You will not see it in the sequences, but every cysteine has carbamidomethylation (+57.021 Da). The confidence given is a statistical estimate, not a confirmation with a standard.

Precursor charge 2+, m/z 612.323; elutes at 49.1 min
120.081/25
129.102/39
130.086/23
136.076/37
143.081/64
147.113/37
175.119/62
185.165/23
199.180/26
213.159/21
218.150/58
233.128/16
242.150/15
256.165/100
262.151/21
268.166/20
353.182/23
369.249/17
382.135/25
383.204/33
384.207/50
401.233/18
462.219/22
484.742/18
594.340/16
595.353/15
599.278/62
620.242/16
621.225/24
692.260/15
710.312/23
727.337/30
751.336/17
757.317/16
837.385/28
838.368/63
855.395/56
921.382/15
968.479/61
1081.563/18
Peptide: [Carbamyl]-VLIQQHEDAK
Estimated confidence: 99%
PTMs: carbamylation on the N-terminus
Elemental formula: C52H86N16O18
Calculated monoisotopic mass: 1222.6306 Da
Share of listed intensity explained: 60%
Measured neutral mass: 1222.631 Da
Assignments: {"147.11": "y(1) +K", "218.15": "y(2) +A", "462.22": "y(4) +ED", "599.28": "y(5) +H", "727.34": "y(6) +Q", "855.40": "y(7) +Q", "968.48": "y(8) +I", "484.74": "y(8)²⁺", "1081.56": "y(9) +L", "143.08": "b(1) +[Carbamyl]-V", "256.17": "b(2) +L", "369.25": "b(3) +I", "129.10": "y(1)-H2O", "130.09": "y(1)-NH3", "710.31": "y(6)-NH3", "837.39": "y(7)-H2O", "838.37": "y(7)-NH3", "242.15": "int IQ", "382.14": "int HED"}

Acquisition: Derived from Homo sapiens. Experimental condition: clinical group: histologically normal; time: fetal; material: brain; extract: basic reversed-phase peptide fractionation; method: basic reversed-phase fractionation, LTQ Orbitrap Elite; fraction: 19. The protease used was trypsin. Ion dissociation was performed by HCD.